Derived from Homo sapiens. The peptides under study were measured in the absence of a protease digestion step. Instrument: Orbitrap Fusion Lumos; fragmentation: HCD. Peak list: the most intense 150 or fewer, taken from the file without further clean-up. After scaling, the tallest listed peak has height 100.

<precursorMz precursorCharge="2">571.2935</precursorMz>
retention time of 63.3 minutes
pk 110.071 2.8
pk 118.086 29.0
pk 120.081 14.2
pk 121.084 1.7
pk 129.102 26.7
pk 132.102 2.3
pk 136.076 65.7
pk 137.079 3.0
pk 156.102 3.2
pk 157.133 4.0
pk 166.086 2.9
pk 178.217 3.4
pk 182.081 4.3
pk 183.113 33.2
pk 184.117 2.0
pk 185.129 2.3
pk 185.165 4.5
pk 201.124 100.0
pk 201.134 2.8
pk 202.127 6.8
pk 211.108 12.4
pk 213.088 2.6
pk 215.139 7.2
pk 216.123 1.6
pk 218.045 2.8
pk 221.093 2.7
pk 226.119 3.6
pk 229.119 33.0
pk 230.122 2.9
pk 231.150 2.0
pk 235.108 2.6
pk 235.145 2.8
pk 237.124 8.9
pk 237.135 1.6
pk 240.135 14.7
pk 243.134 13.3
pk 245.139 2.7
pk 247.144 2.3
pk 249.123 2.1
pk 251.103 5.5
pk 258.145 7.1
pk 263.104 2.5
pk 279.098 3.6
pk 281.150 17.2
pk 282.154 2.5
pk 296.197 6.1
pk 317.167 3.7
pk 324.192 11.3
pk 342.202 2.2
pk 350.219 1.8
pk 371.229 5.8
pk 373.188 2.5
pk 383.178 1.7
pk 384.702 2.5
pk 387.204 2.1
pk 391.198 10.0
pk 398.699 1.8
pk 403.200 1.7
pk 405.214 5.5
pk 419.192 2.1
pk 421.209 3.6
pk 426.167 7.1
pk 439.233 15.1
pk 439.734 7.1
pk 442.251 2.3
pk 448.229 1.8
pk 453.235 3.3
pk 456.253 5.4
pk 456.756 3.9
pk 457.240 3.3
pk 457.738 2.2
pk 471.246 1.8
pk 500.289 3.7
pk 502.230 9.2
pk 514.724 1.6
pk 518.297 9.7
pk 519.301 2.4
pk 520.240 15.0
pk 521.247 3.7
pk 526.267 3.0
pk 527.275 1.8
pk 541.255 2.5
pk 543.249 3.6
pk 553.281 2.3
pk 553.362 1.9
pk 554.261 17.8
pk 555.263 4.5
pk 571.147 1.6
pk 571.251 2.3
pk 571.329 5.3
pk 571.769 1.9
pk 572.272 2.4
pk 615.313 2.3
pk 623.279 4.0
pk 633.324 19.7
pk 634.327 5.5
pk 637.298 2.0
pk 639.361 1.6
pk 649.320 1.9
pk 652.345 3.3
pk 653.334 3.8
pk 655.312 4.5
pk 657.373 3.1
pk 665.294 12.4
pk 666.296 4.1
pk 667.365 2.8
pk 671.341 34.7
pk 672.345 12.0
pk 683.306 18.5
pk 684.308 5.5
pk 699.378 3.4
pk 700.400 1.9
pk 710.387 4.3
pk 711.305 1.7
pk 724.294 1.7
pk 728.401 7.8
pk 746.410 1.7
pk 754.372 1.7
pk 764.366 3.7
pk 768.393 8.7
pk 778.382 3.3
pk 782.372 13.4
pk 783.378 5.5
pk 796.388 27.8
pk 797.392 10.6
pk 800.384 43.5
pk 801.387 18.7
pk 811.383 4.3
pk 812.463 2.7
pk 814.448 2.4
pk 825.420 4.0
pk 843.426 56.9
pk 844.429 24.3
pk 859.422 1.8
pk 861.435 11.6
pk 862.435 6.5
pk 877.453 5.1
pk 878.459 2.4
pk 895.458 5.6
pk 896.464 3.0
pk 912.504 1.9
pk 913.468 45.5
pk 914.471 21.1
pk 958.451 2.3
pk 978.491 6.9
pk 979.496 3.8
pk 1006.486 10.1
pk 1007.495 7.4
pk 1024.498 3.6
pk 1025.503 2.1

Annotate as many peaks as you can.
118.086	y1
120.081	imm(F)
121.084	imm(F) iso1
136.076	imm(Y)
137.079	imm(Y) iso1
201.124	a2
202.127	a2 iso1
211.108	b2-H2O
215.139	internal IE-CO
229.119	b2
230.122	b2 iso1
235.108	internal FD-CO
240.135	internal EK-H2O
243.134	internal IE
251.103	internal DY-CO
258.145	internal EK
263.104	internal FD
279.098	internal DY
281.150	y2
282.154	y2 iso1
324.192	b3-H2O
342.202	b3
371.229	internal IEK
387.204	internal EKF-H2O
391.198	internal KFD
405.214	internal EKF
426.167	internal FDY
448.229	y7-H2O++
453.235	b4-H2O
457.240	y7++
457.738	y7++ iso1
471.246	b4
518.297	internal IEKF
519.301	internal IEKF iso1
520.240	internal EKFD
521.247	internal EKFD iso1
543.249	y4
554.261	internal KFDY
555.263	internal KFDY iso1
653.334	y5-H2O
671.341	y5
672.345	y5 iso1
728.401	b6-H2O
746.410	b6
782.372	y6-H2O
783.378	y6-H2O iso1
800.384	y6
801.387	y6 iso1
843.426	b7-H2O
844.429	b7-H2O iso1
861.435	b7
862.435	b7 iso1
895.458	y7-H2O
896.464	y7-H2O iso1
913.468	y7
914.471	y7 iso1
1006.486	b8-H2O
1007.495	b8-H2O iso1
1024.498	b8
1025.503	b8 iso1

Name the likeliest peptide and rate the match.
1. EVIEKFDYV (confidence 99%)

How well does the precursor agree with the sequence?
Computed m/z 571.2924, giving +1.9 ppm error.